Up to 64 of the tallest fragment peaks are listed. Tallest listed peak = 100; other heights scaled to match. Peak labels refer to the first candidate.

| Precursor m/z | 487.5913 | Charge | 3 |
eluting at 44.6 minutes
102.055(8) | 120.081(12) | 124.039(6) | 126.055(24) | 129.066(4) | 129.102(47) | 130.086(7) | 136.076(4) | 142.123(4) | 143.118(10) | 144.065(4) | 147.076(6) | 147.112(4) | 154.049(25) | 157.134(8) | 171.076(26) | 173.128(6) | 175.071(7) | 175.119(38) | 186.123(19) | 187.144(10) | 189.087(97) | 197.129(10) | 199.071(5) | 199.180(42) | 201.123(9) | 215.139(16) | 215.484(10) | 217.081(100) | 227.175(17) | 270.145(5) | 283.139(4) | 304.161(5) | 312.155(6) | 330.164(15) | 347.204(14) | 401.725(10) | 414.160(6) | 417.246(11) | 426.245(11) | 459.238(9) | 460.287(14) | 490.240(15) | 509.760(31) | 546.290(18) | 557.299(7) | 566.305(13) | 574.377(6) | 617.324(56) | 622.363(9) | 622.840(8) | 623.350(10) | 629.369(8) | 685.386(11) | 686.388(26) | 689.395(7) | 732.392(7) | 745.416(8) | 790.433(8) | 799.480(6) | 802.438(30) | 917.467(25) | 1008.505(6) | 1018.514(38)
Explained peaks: 175.119 y1 +R, 304.161 y2 +E, 417.246 y3 +I, 546.290 y4 +E, 617.324 y5 +A, 745.416 y6 +K, 802.438 y7 +G, 401.725 y7++, 917.467 y8 +D, 459.238 y8++, 1018.514 y9 +T, 509.760 y9++, 566.305 y10++ +L, 622.840 y11++ +I, 217.081 b2 +SE, 330.164 b3 +I, 557.299 y10-H2O++, 199.071 b2-H2O, 312.155 b3-H2O, 189.087 a2, 186.123 int(GK), 187.144 int(LT-CO), 197.129 int(LT-H2O), 199.180 int(IL-CO), 215.139 int(LT), 227.175 int(IL), 102.055 imm(E)
Candidate sequences:
1. SEILTDGKAEIER: 99%
Chemical formula: C61H105N17O24; Calculated monoisotopic mass: 1459.7518 Da; Explained intensity: 62%; Bonds covered: 11 of 12; Observed mass: 1459.752 Da; Stretches of unproven order: S1-E2

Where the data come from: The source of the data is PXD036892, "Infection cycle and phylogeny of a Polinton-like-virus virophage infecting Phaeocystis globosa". Viral lysates: SDS lysis, SDS-PAGE and in-gel trypsin digestion, 60 min gradient. Cells: SDS lysis, bead beating and sonication, S-Trap in-solution trypsin digestion, 120 min gradient. Nano-LC-MS/MS on Q Exactive Plus or HF, positive mode, data-dependent HCD. Sample conditions: method: Q Exactive HF. Proteins were subjected to digestion with trypsin. Note that fragmentation was by HCD.